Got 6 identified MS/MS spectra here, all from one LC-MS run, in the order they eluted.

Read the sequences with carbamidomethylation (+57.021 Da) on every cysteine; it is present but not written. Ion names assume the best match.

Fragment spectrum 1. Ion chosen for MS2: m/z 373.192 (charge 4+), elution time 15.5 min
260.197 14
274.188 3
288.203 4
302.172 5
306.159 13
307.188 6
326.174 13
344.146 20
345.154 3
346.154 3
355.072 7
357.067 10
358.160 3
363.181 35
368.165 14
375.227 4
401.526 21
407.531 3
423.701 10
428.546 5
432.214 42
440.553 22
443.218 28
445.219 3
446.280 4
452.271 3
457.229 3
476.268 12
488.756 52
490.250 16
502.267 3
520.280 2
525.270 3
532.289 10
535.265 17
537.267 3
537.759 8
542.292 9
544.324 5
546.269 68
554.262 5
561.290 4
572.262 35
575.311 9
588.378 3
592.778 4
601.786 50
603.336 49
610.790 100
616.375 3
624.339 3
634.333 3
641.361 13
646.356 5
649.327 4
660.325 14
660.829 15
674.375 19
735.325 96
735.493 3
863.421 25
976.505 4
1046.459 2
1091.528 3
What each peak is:
306.159,y2
326.174,y7+++
344.146,int(VED)
358.160,int(EDL)
368.165,y5++
407.531,y9+++
423.701,y6-NH3++
432.214,y6++
440.553,y10+++
443.218,y3
457.229,int(VEDL)
488.756,y7++
520.280,int(DLKY)
537.267,y8-H2O++
537.759,y8-NH3++
546.269,y8++
572.262,y4
601.786,y9-H2O++
610.790,y9++
660.325,y10++
660.829,y10++ iso1
735.325,y5
863.421,y6
976.505,y7
1091.528,y8
Proposed peptides:
* AVVEDLKYEHMR | 99%
Modifications: none
Elemental formula: C65H104N18O20S
Calculated mass: 1488.7395 Da
Explained intensity: 66%
Neutral mass: 1488.739 Da
Order taken from the database: A1-V2, M11-R12
Likely interfering peptide: GLKENVIMGR, 3+, precursor 372.88. Ions: y3 363.181, y4 476.268, b5 542.292, b6 641.361

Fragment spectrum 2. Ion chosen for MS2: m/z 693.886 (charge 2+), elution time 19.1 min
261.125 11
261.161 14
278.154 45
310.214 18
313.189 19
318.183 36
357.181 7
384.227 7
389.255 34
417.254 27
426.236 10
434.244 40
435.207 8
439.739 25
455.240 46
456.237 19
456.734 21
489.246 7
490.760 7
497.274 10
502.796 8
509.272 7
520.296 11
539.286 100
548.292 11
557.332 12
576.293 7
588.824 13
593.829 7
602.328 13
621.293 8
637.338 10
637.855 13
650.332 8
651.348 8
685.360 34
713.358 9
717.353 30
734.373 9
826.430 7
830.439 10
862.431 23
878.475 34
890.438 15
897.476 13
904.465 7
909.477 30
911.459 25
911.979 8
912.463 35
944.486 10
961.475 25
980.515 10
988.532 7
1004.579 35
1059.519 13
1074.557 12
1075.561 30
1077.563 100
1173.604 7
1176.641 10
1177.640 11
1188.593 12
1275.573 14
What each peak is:
310.214,b3
357.181,y6++
389.255,b4-H2O
455.240,y8++
490.760,y9++
497.274,b10-NH3++
539.286,y10++
576.293,y5
588.824,y11++
637.338,y12++
713.358,y6
909.477,y8
980.515,y9
1077.563,y10
1176.641,y11
1177.640,y11 iso1
Proposed peptides:
* LPVPAPVHQAAMR | 99%
Modifications: none
Elemental formula: C62H103N19O15S
Calculated mass: 1385.7602 Da
Explained intensity: 34%
Neutral mass: 1385.757 Da
Order taken from the database: P6-V7, Q9-R13
Likely interfering peptide: ISEDNLDIENAR, 2+, precursor 694.84. Ions: y4 489.246, y5 602.328, y6 717.353, y7 830.439, y8 944.486

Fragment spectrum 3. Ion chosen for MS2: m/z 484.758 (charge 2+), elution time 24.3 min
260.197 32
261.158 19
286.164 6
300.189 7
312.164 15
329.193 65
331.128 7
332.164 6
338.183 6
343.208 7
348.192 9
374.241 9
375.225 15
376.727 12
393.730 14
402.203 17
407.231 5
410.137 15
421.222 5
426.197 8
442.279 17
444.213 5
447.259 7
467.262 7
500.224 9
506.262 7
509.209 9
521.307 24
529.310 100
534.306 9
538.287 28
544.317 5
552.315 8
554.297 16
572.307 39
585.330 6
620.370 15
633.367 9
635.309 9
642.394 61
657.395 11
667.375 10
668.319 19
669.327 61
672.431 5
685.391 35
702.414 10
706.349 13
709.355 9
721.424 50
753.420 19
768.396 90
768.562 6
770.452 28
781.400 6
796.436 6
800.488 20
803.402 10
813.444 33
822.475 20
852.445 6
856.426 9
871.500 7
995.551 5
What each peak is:
260.197,y2
300.189,b3
375.225,y3
410.137,int(MYD)
509.209,int(VMYD)
538.287,y4
669.327,y5
768.396,y6
Proposed peptides:
* SLVMYDLK | 99%
Modifications: none
Elemental formula: C44H73N9O13S
Calculated mass: 967.5049 Da
Explained intensity: 22%
Neutral mass: 967.501 Da
Order taken from the database: S1-L2, L7-K8
Likely interfering peptide: KLGADSIQISLPGR, 3+, precursor 485.62. Ions: y3 329.193, y4 442.279, y5 529.310, b6 572.307, y6 642.394, b7 685.391, y7 770.452, b8 813.444

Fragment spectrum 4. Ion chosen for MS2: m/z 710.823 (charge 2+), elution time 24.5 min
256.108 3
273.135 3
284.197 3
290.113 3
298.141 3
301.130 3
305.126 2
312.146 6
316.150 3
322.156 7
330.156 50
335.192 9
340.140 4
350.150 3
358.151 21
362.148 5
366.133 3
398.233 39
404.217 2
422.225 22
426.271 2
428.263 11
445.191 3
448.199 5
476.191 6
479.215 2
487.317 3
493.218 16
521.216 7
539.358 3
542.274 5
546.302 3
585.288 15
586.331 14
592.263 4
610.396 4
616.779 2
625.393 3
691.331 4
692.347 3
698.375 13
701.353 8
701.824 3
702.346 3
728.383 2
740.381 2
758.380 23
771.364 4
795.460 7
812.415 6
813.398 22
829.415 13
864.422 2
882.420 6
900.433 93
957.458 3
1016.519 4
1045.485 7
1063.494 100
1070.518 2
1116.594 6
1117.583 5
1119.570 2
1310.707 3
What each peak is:
301.130,int(GGW)
322.156,int(WY-CO)
330.156,a4
335.192,y3
340.140,b4-H2O
350.150,int(WY)
358.151,b4
404.217,y4-H2O
422.225,y4
479.215,int(YSDL)
493.218,a5
521.216,b5
585.288,y5
616.779,y10-NH3++
698.375,y6
701.824,p-H2O++
813.398,y7
882.420,y8-H2O
900.433,y8
1045.485,y9-H2O
1063.494,y9
Proposed peptides:
* GGGWYSDLYSSTK | 99%
Modifications: none
Elemental formula: C64H89N15O22
Calculated mass: 1419.6307 Da
Explained intensity: 63%
Neutral mass: 1419.631 Da
Order taken from the database: G1-W4, S11-K13
Likely interfering peptide: VTDEFVKPTVLAAGDGTPVGR, 3+, precursor 710.38. Ions: b3 316.150, y4 428.263, b4 445.191, y6 586.331, b5 592.263, b6 691.331, y7 701.353, y8 758.380, y9 829.415, b10 1116.594, y14 1310.707

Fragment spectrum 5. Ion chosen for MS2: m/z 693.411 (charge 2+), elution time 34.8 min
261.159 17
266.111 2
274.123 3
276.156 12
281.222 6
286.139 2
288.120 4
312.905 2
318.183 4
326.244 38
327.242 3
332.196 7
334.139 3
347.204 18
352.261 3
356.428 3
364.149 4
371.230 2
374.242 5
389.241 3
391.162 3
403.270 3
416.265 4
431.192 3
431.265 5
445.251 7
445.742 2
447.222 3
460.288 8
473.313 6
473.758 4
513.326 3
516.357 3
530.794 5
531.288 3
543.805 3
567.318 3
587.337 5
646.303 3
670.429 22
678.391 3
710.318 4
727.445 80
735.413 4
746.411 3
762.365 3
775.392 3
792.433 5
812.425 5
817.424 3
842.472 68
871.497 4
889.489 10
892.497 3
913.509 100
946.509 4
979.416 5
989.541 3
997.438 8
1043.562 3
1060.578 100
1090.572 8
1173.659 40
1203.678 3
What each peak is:
261.159,int(LF)
326.244,b3
332.196,int(LFA)
334.139,int(FAD)
347.204,y3
374.242,int(LLF)
391.162,int(FADG)
447.222,int(LFAD)
460.288,y4
473.313,b4
530.794,y10++
587.337,y11++
670.429,y6
727.445,y7
842.472,y8
913.509,y9
1043.562,y10-NH3
1060.578,y10
1173.659,y11
Proposed peptides:
* VLLFADGPLITAR | 99%
Modifications: none
Elemental formula: C65H108N16O17
Calculated mass: 1384.8078 Da
Explained intensity: 74%
Neutral mass: 1384.807 Da
Order taken from the database: V1-L2, P8-L9, T11-R13

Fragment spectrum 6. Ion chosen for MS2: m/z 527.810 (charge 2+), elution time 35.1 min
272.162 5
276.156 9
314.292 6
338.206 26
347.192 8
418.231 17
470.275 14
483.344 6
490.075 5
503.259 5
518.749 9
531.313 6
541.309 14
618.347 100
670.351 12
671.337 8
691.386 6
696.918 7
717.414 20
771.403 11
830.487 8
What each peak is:
272.162,int(SLA)
276.156,y2
338.206,b3
347.192,y3
418.231,y4
531.313,y5
618.347,y6
717.414,y7
830.487,y8
Proposed peptides:
* (pyro)-QLLVSLAAEK | 99%
Modifications: cyclisation to pyroglutamate on the N-terminus
Elemental formula: C48H83N11O15
Calculated mass: 1053.6070 Da
Explained intensity: 66%
Neutral mass: 1053.605 Da
Order taken from the database: Q1-L2, E9-K10

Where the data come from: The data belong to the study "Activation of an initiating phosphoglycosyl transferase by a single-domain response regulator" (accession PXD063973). The specimen is from Myxococcus xanthus DK 1622. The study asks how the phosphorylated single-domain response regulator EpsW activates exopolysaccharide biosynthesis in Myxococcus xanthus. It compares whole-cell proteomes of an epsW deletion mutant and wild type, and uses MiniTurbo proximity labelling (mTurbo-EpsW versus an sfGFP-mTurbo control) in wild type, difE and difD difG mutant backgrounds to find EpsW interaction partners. Conditions of this sample: strain: DK1622 background; material: cells. The protease used was trypsin. Instrument: Orbitrap Exploris 480; fragmentation: HCD.